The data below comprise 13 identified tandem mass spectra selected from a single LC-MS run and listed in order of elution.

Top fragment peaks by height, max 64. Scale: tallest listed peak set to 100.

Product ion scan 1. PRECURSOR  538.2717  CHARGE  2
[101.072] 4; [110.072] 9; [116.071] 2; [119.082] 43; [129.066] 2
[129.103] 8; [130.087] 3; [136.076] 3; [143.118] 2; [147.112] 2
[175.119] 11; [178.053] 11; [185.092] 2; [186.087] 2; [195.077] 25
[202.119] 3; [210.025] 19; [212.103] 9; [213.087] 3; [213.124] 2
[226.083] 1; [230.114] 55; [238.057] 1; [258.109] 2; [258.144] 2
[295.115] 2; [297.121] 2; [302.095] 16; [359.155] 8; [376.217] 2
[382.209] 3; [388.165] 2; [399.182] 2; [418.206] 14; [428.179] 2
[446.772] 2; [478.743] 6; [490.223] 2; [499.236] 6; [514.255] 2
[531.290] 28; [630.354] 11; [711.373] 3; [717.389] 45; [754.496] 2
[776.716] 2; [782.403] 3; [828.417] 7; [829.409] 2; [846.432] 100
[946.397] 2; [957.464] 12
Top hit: TQESVLNER
Reliability: almost certain
Modifications: none; Share of listed intensity explained: 63%; Precursor neutral mass: 1074.529 Da; Order not shown by the fragments: T1-Q2, N7-E8
Peak labels: immonium Q = 101.072 | y1 = 175.119 | a2 = 202.119 | b2-H2O = 212.103 | b2-NH3 = 213.087 | b2 = 230.114 | int QE = 258.109 | b3 = 359.155 | y3 = 418.206 | b4-H2O = 428.179 | y8-H2O++ = 478.743 | y4 = 531.290 | y5 = 630.354 | y6 = 717.389 | y7-H2O = 828.417 | y7-NH3 = 829.409 | y7 = 846.432 | y8-NH3 = 957.464

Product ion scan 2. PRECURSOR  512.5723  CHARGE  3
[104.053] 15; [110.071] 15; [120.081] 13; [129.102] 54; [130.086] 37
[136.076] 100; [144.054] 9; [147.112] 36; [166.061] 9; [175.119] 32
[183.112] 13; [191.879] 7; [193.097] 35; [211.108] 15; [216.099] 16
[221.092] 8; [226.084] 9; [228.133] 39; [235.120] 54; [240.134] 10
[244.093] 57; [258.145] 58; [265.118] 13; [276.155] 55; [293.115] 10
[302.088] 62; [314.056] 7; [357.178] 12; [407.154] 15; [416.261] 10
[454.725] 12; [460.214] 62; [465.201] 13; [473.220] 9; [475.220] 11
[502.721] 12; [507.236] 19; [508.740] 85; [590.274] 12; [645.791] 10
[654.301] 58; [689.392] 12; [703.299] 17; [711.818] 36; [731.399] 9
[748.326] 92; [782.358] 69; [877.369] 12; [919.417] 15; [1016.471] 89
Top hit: INEYPHQFSGGMR
Reliability: almost certain
Modifications: none; Share of listed intensity explained: 59%; Precursor neutral mass: 1534.695 Da; Order not shown by the fragments: S9-M12
Peak labels: immonium M = 104.053 | immonium H = 110.071 | immonium F = 120.081 | immonium Y = 136.076 | y1 = 175.119 | b2-NH3 = 211.108 | int NE-CO = 216.099 | b2 = 228.133 | int PH = 235.120 | int NE = 244.093 | int EY-CO = 265.118 | int EY = 293.115 | b3 = 357.178 | int NEY = 407.154 | y8++ = 460.214 | y5 = 507.236 | y9++ = 508.740 | y10++ = 590.274 | y11-H2O++ = 645.791 | y6 = 654.301 | y12-NH3++ = 703.299 | y12++ = 711.818 | y7 = 782.358 | y8 = 919.417 | y9 = 1016.471

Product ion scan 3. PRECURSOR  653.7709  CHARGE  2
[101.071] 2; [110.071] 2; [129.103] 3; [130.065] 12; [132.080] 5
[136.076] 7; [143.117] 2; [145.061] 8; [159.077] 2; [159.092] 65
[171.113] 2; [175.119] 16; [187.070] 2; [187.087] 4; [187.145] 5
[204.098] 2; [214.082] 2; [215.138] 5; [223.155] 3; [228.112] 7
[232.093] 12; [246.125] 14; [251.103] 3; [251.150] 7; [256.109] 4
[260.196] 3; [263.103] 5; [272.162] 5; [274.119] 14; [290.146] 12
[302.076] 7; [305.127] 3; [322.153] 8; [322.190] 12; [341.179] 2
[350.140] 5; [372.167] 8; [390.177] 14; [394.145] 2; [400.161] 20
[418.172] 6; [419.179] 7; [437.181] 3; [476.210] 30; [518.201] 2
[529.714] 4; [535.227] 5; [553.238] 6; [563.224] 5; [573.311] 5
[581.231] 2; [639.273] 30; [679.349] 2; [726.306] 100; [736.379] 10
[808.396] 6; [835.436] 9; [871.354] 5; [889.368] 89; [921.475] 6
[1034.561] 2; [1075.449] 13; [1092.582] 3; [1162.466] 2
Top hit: SGSWYSYGEDR
Reliability: almost certain
Modifications: none; Share of listed intensity explained: 74%; Precursor neutral mass: 1305.527 Da; Order not shown by the fragments: S1-G2, G8-E9
Peak labels: immonium Y = 136.076 | b2 = 145.061 | int GE-CO = 159.077 | immonium W = 159.092 | y1 = 175.119 | int GE = 187.070 | a3 = 204.098 | b3-H2O = 214.082 | b3 = 232.093 | int SW-CO = 246.125 | int YS = 251.103 | int SW-H2O = 256.109 | int SW = 274.119 | y2 = 290.146 | a4 = 390.177 | b4-H2O = 400.161 | b4 = 418.172 | int SWY = 437.181 | y4 = 476.210 | y8-NH3++ = 529.714 | a5 = 553.238 | b5-H2O = 563.224 | b5 = 581.231 | y5 = 639.273 | y6 = 726.306 | y7-H2O = 871.354 | y7 = 889.368 | y8 = 1075.449

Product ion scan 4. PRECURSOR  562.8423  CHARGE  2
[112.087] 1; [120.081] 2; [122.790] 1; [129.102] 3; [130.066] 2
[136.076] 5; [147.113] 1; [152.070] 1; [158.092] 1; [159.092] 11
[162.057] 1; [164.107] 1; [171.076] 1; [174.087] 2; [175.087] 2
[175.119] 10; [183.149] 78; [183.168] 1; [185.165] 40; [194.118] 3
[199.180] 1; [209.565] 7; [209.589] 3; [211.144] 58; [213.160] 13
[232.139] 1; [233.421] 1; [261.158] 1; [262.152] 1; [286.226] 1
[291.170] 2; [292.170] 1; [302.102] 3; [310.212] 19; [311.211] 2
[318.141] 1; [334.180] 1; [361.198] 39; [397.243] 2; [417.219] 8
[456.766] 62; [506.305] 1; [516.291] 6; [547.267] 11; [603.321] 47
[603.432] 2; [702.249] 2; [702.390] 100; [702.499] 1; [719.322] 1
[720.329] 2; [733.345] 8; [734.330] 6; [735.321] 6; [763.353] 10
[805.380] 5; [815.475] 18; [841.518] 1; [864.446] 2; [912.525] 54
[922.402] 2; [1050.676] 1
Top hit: IVPIVSVQNR
Reliability: almost certain
Modifications: none; Share of listed intensity explained: 76%; Precursor neutral mass: 1123.670 Da; Order not shown by the fragments: Q8-N9
Peak labels: immonium R-NH3 = 112.087 | y1-NH3 = 158.092 | y1 = 175.119 | int PI-CO = 183.149 | a2 = 185.165 | int PI = 211.144 | b2 = 213.160 | b3 = 310.212 | int PIVS = 397.243 | y3 = 417.219 | y8++ = 456.766 | y9++ = 506.305 | y4 = 516.291 | y5 = 603.321 | y6 = 702.390 | y7 = 815.475 | y8 = 912.525

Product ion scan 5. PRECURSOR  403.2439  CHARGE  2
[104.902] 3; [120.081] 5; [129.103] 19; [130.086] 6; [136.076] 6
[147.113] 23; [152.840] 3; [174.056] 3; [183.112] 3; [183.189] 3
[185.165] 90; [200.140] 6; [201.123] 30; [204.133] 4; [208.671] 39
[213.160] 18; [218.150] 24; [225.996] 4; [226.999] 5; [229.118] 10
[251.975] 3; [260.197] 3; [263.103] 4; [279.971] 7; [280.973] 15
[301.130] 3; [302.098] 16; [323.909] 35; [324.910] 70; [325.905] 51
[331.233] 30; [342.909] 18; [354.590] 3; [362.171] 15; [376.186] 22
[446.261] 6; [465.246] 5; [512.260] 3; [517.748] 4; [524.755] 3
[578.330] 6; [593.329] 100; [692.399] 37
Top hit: IVFDLAK
Reliability: almost certain
Modifications: none; Share of listed intensity explained: 58%; Precursor neutral mass: 804.473 Da; Order not shown by the fragments: none
Peak labels: immonium F = 120.081 | y1-H2O = 129.103 | y1-NH3 = 130.086 | y1 = 147.113 | a2 = 185.165 | y2-H2O = 200.140 | y2-NH3 = 201.123 | b2 = 213.160 | y2 = 218.150 | int DL = 229.118 | int FD = 263.103 | y3 = 331.233 | int VFD = 362.171 | int FDL = 376.186 | y4 = 446.261 | y5 = 593.329 | y6 = 692.399

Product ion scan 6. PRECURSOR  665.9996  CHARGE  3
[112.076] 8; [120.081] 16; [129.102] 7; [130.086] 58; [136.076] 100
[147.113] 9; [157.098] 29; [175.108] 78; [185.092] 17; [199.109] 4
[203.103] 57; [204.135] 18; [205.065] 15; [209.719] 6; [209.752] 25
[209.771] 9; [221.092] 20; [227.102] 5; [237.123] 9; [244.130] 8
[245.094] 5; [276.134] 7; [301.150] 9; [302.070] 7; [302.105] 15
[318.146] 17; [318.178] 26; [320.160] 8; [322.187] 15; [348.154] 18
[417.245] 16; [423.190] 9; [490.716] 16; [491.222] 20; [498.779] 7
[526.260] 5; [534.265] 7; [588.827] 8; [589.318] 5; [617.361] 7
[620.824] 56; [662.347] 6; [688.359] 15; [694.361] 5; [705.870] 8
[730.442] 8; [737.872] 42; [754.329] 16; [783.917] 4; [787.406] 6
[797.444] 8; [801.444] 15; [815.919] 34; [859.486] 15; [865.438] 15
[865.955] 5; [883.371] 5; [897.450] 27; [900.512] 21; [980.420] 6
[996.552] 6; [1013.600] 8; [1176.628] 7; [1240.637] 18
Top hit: TTYGVSFPM[Oxidation]HELTVVNGK
Reliability: almost certain
Modifications: oxidation on M9; Share of listed intensity explained: 70%; Precursor neutral mass: 1994.977 Da; Order not shown by the fragments: P8-M9, T13-V14
Peak labels: immonium F = 120.081 | y1-H2O = 129.102 | y1-NH3 = 130.086 | immonium Y = 136.076 | y1 = 147.113 | int GV = 157.098 | a2 = 175.108 | b2-H2O = 185.092 | b2 = 203.103 | y2 = 204.135 | int YG = 221.092 | int GVS = 244.130 | int PM[Oxidation] = 245.094 | y3-NH3 = 301.150 | y3 = 318.178 | int YGV = 320.160 | b3-H2O = 348.154 | y4 = 417.245 | b4 = 423.190 | y9++ = 498.779 | y11-CH4SO++ = 588.827 | y6 = 617.361 | y11++ = 620.824 | y12++ = 694.361 | y13-CH4SO++ = 705.870 | y7 = 730.442 | y13++ = 737.872 | y15-CH4SO++ = 783.917 | y14++ = 787.406 | y15++ = 815.919 | y8 = 859.486 | y16++ = 897.450 | y9 = 996.552 | y11 = 1240.637

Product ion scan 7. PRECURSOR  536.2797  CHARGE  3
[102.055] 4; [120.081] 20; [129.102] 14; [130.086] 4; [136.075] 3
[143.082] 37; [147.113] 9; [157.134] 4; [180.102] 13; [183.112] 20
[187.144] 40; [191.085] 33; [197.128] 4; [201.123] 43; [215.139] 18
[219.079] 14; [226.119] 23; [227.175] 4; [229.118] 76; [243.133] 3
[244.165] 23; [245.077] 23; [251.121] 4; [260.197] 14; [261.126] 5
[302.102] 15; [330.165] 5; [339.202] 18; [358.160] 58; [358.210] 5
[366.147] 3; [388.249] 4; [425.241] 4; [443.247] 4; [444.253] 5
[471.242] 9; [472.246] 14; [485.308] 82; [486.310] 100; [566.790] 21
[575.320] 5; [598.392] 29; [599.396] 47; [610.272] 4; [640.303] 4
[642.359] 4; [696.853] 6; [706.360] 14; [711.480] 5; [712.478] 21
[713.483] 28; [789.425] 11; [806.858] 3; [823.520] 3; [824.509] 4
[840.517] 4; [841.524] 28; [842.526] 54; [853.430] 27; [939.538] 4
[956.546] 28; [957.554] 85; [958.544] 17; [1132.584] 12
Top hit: TLIM[Oxidation]PFDKDINQR
Reliability: highly likely
Modifications: oxidation on M4; Share of listed intensity explained: 10%; Precursor neutral mass: 1605.817 Da; Order not shown by the fragments: T1-L2, P5-R13
Peak labels: immonium F = 120.081 | a2 = 187.144 | b2-H2O = 197.128 | b2 = 215.139 | y9++ = 566.790 | y10++ = 640.303 | y11++ = 696.853 | y9 = 1132.584
Probable second peptide in the scan: IDEILPQIK, 2+, precursor 534.82. Ions: y1 = 147.113 | b2 = 229.118 | y2 = 260.197 | b3 = 358.160 | b4 = 471.242 | y4 = 485.308 | y5 = 598.392 | y6 = 711.480 | y7 = 840.517

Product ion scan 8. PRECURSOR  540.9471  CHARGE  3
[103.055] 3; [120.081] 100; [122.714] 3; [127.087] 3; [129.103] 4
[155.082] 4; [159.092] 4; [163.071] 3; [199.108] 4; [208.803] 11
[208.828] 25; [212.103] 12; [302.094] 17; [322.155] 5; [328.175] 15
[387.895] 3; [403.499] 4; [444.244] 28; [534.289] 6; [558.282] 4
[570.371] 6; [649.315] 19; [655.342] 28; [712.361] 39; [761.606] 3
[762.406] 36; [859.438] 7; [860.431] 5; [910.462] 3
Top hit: KYELDLFGPNPAEK
Reliability: almost certain
Modifications: none; Share of listed intensity explained: 75%; Precursor neutral mass: 1619.819 Da; Order not shown by the fragments: K1-L4, P11-K14
Peak labels: immonium F = 120.081 | int GP-CO = 127.087 | y1-H2O = 129.103 | int GP = 155.082 | int PN = 212.103 | y6++ = 328.175 | y4 = 444.244 | b4 = 534.289 | y5 = 558.282 | b5 = 649.315 | y6 = 655.342 | y7 = 712.361 | b6 = 762.406 | y8 = 859.438

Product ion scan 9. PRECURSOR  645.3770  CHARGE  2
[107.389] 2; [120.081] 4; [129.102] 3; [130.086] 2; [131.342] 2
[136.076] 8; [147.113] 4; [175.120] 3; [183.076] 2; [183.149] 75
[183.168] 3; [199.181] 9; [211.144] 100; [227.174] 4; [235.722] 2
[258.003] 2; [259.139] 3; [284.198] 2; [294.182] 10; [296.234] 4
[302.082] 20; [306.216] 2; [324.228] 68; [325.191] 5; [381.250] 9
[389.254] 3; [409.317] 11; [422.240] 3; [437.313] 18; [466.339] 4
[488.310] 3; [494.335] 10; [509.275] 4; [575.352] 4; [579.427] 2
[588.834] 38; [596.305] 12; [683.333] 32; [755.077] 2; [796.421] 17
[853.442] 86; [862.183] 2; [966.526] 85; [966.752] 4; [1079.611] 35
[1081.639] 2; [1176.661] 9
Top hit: LPILGLSSSQFK
Reliability: almost certain
Modifications: none; Share of listed intensity explained: 90%; Precursor neutral mass: 1288.739 Da; Order not shown by the fragments: none
Peak labels: immonium F = 120.081 | y1-H2O = 129.102 | y1-NH3 = 130.086 | y1 = 147.113 | a2 = 183.149 | int IL-CO = 199.181 | b2 = 211.144 | int IL = 227.174 | int ILG = 284.198 | y2 = 294.182 | a3 = 296.234 | b3-H2O = 306.216 | b3 = 324.228 | int PILG = 381.250 | a4 = 409.317 | y3 = 422.240 | b4 = 437.313 | a5 = 466.339 | b5 = 494.335 | y4 = 509.275 | y11++ = 588.834 | y5 = 596.305 | y6 = 683.333 | y7 = 796.421 | y8 = 853.442 | y9 = 966.526 | y10 = 1079.611 | y11 = 1176.661

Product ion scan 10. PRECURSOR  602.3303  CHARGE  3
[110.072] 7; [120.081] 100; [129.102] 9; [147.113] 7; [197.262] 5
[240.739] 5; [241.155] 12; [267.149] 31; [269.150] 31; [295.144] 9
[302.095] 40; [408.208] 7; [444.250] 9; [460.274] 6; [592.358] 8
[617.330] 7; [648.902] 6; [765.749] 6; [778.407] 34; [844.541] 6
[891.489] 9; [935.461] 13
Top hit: FFLVHNGVIGNFAELK
Reliability: highly likely
Modifications: none; Share of listed intensity explained: 60%; Precursor neutral mass: 1803.969 Da; Order not shown by the fragments: L3-G7, G10-F12, A13-L15
Peak labels: immonium H = 110.072 | immonium F = 120.081 | y1-H2O = 129.102 | y1 = 147.113 | a2 = 267.149 | b2 = 295.144 | b7++ = 408.208 | y4 = 460.274 | y7 = 778.407 | y8 = 891.489

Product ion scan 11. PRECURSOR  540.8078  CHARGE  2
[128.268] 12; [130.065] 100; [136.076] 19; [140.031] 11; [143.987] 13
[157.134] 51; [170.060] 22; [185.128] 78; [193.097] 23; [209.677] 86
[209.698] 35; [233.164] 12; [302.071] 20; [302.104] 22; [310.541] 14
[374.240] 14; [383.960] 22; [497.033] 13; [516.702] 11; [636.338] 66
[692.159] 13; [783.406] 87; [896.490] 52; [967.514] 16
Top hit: LALFFDNLK
Reliability: almost certain
Modifications: none; Share of listed intensity explained: 45%; Precursor neutral mass: 1079.601 Da; Order not shown by the fragments: F5-D6, N7-K9
Peak labels: a2 = 157.134 | b2 = 185.128 | y3 = 374.240 | y5 = 636.338 | y6 = 783.406 | y7 = 896.490 | y8 = 967.514

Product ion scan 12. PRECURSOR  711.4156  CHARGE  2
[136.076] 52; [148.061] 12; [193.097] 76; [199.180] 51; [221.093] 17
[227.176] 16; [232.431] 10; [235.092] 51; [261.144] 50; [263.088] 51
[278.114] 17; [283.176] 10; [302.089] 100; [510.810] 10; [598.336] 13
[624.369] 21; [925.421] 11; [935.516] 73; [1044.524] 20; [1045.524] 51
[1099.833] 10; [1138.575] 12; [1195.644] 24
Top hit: LLPGKLDIPDVIE
Reliability: highly likely
Modifications: none; Share of listed intensity explained: 26%; Precursor neutral mass: 1420.817 Da; Order not shown by the fragments: P3-V11
Peak labels: y1 = 148.061 | a2 = 199.180 | b2 = 227.176 | y2 = 261.144 | int PGK = 283.176 | y11++ = 598.336 | int PGKLDI = 624.369 | y11 = 1195.644

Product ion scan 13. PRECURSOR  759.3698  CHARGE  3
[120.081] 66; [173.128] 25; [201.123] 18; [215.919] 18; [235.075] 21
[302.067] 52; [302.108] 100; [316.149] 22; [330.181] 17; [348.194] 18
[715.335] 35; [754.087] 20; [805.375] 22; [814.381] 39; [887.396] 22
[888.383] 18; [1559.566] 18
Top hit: ISFMGLPTPNLFAGGENMHSR
Reliability: highly likely
Alternatives: LSFMGLPTPNLFAGGENMHSR (less likely)
These differ only by I and L, which have the same mass.
Modifications: none; Share of listed intensity explained: 49%; Precursor neutral mass: 2275.088 Da; Order not shown by the fragments: I1-S2, M4-L6, P7-T8, P9-A13, G14-R21
Peak labels for the first candidate: immonium F = 120.081 | a2 = 173.128 | b2 = 201.123 | b3-H2O = 330.181 | b3 = 348.194 | y13++ = 715.335 | y15-H2O++ = 805.375 | y15++ = 814.381 | y8 = 887.396

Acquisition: Cultures TCA-precipitated, acetone washed, urea lysis with glass-bead disruption, DTT reduction, chloroacetamide alkylation, trypsin digestion, C18 desalting; nanoLC C18 120 min gradient on Q Exactive HF, data-dependent HCD, label-free. Protease: trypsin. The instrument was Q Exactive HF, and the fragmentation method was HCD.